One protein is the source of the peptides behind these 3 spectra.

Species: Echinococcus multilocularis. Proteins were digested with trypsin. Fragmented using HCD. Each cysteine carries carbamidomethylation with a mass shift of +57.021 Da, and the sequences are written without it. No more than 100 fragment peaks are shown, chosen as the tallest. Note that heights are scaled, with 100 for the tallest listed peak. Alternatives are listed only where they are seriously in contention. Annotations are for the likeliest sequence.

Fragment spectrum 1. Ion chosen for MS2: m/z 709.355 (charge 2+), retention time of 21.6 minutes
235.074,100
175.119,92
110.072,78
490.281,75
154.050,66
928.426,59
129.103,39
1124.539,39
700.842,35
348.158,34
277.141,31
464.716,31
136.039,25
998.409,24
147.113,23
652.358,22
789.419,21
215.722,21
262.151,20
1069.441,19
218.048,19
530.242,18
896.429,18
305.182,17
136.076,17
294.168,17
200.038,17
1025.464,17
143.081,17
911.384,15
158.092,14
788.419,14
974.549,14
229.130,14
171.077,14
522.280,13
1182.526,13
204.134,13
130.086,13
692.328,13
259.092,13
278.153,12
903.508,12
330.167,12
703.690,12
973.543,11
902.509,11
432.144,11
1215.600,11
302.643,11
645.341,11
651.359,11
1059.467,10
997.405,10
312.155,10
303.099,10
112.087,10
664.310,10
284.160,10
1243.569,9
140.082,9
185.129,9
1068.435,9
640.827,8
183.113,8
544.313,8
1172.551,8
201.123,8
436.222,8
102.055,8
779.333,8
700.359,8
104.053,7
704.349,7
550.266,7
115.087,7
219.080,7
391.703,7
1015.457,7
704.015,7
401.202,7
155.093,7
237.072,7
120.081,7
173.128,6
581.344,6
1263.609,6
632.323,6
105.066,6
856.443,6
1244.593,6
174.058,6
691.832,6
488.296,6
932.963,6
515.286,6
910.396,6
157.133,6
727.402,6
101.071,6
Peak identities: Q immonium = 101.07; E immonium = 102.06; M immonium = 104.05; H immonium = 110.07; R-NH3 immonium = 112.09; Y immonium = 136.08; y1-NH3 = 158.09; y1 = 175.12; y2-NH3 = 229.13; b2-NH3 = 277.14; b2 = 294.17; b7²⁺ = 464.72; y4 = 490.28; b4 = 522.28; b8²⁺ = 530.24; y10²⁺ = 640.83; prec-NH3²⁺ = 700.84; y7 = 896.43; b7 = 928.43; y8 = 1025.46; b8 = 1059.47; y9 = 1124.54; b9 = 1172.55; y10-NH3 = 1263.61
Putative peptide: HRVEYQDMLAR (confidence 0.99)
Likely interfering peptide: ISELALHYANKR [z=2] - b2 = 201.12; b3 = 330.17; y4 = 488.30; y5 = 651.36; y6 = 788.42

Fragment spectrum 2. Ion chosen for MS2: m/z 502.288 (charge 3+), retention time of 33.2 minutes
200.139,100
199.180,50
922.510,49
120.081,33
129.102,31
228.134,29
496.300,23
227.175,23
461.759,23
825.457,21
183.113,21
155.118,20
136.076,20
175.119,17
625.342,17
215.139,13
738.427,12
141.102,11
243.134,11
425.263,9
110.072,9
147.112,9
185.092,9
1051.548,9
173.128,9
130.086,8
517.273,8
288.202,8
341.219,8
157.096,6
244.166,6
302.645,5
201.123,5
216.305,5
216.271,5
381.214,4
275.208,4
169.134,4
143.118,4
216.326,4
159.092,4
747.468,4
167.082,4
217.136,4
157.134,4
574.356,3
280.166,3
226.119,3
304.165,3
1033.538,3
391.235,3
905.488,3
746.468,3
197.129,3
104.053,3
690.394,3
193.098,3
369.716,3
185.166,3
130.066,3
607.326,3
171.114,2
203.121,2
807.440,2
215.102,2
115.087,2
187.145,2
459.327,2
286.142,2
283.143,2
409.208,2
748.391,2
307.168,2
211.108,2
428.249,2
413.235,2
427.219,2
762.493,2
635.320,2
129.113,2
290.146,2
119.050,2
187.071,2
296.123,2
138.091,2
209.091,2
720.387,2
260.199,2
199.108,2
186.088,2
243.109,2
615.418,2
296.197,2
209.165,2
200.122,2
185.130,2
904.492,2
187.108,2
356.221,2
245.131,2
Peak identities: H immonium = 110.07; R immonium = 129.11; internal PS-CO = 157.10; internal PS-H2O = 167.08; internal SL-CO = 173.13; y1 = 175.12; internal SL-H2O = 183.11; internal PS = 185.09; internal II-CO = 199.18; a2 = 200.14; internal SL = 201.12; b2-NH3 = 211.11; internal LE-CO = 215.14; internal II = 227.18; b2 = 228.13; internal LE = 243.13; y2 = 288.20; y5-H2O²⁺ = 304.17; b3 = 341.22; internal ILE = 356.22; y6²⁺ = 369.72; y7²⁺ = 413.24; y3 = 425.26; internal LEPS = 427.22; y8²⁺ = 461.76; y4 = 496.30; y9-H2O²⁺ = 517.27; y5-H2O = 607.33; y5 = 625.34; y6 = 738.43; y7-H2O = 807.44; y7 = 825.46; y8-H2O = 904.49; y8-NH3 = 905.49; y8 = 922.51; y9-H2O = 1033.54; y9 = 1051.55
Putative peptide: NIILEPSLEAHLR (confidence 0.99)

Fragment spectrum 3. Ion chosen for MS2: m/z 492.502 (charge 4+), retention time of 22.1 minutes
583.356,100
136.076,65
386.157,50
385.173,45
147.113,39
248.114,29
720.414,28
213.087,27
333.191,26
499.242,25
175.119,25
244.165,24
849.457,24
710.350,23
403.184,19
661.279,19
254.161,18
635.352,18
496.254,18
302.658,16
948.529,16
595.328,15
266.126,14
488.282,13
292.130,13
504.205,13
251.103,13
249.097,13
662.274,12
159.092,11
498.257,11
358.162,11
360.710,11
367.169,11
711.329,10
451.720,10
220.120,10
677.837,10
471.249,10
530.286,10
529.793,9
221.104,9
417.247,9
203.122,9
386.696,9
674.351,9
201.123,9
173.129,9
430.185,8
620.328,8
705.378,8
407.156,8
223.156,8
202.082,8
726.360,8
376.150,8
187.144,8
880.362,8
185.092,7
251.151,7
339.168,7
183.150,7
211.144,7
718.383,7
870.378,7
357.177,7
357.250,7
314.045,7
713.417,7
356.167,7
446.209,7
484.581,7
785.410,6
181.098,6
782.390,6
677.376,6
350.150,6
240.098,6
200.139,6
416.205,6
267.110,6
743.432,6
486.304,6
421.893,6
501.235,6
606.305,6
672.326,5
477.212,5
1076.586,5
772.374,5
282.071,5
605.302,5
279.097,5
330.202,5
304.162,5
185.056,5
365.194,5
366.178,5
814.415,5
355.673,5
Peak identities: Y immonium = 136.08; internal LP-CO = 183.15; internal PD-CO = 185.09; internal LP = 211.14; internal PD = 213.09; internal HL-CO = 223.16; b2-H2O = 248.11; b2-NH3 = 249.10; internal DY-CO = 251.10; internal HL = 251.15; internal PR = 254.16; b2 = 266.13; internal EH = 267.11; internal DY = 279.10; internal YQ = 292.13; y3 = 330.20; internal QVE-H2O = 339.17; b6-H2O²⁺ = 355.67; b6-NH3²⁺ = 356.17; internal QVE = 357.18; y6²⁺ = 360.71; internal VEH = 366.18; internal PDY = 376.15; b3-H2O = 385.17; b3-NH3 = 386.16; b3 = 403.18; internal DYQ = 407.16; b7²⁺ = 446.21; y12³⁺ = 484.58; y4 = 486.30; b4-H2O = 498.26; b4-NH3 = 499.24; b8-H2O²⁺ = 501.24; internal PDYQ = 504.21; y9-H2O²⁺ = 529.79; y9-NH3²⁺ = 530.29; y5 = 583.36; y10²⁺ = 620.33; y11²⁺ = 677.84; y6 = 720.41; y7 = 849.46; y8 = 948.53; y9 = 1076.59
Putative peptide: QHHLPDYQVEHPRPLT (confidence 0.99)

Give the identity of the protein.
ATPase family AAA domain containing protein (EmuJ_000242000, A0A087W1Y9).

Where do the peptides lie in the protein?
HRVEYQDMLAR (125-135), NIILEPSLEAHLR (314-326), QHHLPDYQVEHPRPLT (571-586).

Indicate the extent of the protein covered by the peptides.
That is 40 of 586 residues, so 7%.